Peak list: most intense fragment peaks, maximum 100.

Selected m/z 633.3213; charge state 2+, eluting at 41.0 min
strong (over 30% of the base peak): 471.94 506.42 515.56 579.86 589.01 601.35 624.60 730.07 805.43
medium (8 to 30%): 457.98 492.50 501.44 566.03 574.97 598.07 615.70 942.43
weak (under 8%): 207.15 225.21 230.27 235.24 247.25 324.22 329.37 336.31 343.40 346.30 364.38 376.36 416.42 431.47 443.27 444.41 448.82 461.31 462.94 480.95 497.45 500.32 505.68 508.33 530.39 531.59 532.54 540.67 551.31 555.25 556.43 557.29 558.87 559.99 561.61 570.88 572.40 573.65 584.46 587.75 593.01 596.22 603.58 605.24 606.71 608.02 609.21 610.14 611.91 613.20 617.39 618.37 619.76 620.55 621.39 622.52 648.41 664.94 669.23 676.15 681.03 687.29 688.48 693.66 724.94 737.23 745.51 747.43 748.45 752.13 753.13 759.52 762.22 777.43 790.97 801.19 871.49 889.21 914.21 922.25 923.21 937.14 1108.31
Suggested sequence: [+229.1629]-VSYPEHSFA
Confidence: firm, 98%
Next best: none
Matched intensity: 41% | Bond coverage: 7 of 8 | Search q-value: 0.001 | Precursor neutral mass: 1264.628 Da | Order taken from the database: P4-E5
Fragment assignments:
  461.31 y4
  687.29 y6
  329.37 b1
  416.42 b2
  805.43 b5
  942.43 b6
  471.94 b6++
  515.56 b7++
  589.01 b8++
  443.27 y4-H2O
  551.31 a3
  777.43 a5
  624.60 prec-H2O++
  444.41 y4-H2O isotope
  688.48 y6 isotope

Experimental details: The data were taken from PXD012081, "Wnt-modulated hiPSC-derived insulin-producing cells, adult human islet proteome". The biological material was derived from Homo sapiens. Recorded for this sample: run type: fraction series; material: hiPSC-derived pancreatic endocrine cells and adult pancreatic islets (mixed in TMT pool); extract: basic pH reversed-phase peptide fraction. Enzyme: trypsin. Tandem mass spectra were obtained on Orbitrap Fusion by means of CID fragmentation. Fragments were measured at unit resolution, so match them within 0.5 m/z.